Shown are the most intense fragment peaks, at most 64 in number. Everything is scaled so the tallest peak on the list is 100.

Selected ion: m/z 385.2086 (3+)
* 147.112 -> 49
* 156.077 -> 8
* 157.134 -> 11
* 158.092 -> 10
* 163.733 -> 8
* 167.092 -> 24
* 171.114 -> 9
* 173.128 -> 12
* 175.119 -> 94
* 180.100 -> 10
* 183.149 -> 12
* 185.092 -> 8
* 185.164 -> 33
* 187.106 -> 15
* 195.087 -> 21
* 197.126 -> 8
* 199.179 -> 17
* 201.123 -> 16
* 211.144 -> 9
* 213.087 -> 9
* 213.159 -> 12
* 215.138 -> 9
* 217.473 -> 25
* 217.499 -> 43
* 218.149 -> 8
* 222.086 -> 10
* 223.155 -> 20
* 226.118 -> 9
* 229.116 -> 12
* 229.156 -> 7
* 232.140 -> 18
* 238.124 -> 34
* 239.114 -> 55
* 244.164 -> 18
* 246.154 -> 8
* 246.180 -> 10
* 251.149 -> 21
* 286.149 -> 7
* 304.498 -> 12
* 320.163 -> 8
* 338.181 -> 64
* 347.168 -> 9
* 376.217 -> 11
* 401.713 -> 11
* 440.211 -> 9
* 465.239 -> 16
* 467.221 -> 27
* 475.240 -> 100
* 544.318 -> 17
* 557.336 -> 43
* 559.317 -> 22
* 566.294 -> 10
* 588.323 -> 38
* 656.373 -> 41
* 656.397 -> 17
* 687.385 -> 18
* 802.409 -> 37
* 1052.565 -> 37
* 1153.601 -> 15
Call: THIDVIHYR (prob. 99%)
Modifications: none; Elemental formula: C52H80N16O14; Monoisotopic mass: 1152.6040 Da; Mass error: -0.0 ppm; Intensity explained: 52%; Backbone bonds with an ion: 8 of 8; Neutral mass: 1152.604 Da; Order taken from the database: none
Identified fragments: y1-NH3 = 158.092, y1 = 175.119, internal VI-CO = 185.164, internal ID-CO = 201.123, internal VI = 213.159, internal HI-CO = 223.155, internal ID = 229.116, y3^2 = 238.124, b2 = 239.114, internal HI = 251.149, y4-NH3^2 = 286.149, y2 = 338.181, y6^2 = 401.713, b4 = 467.221, y3 = 475.240, b5 = 566.294, y4 = 588.323, y5 = 687.385, y6 = 802.409, y8 = 1052.565

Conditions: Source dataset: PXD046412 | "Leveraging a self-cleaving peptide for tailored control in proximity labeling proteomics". Organism: Homo sapiens. Recorded for this sample: material: cells; extract: streptavidin pull-down of biotinylated proteins. Enzyme used for proteolysis: trypsin. Note that the instrument was Q Exactive HF. Peaks come from MaxQuant's processed lists, in which most multiply charged fragments are given as 1+.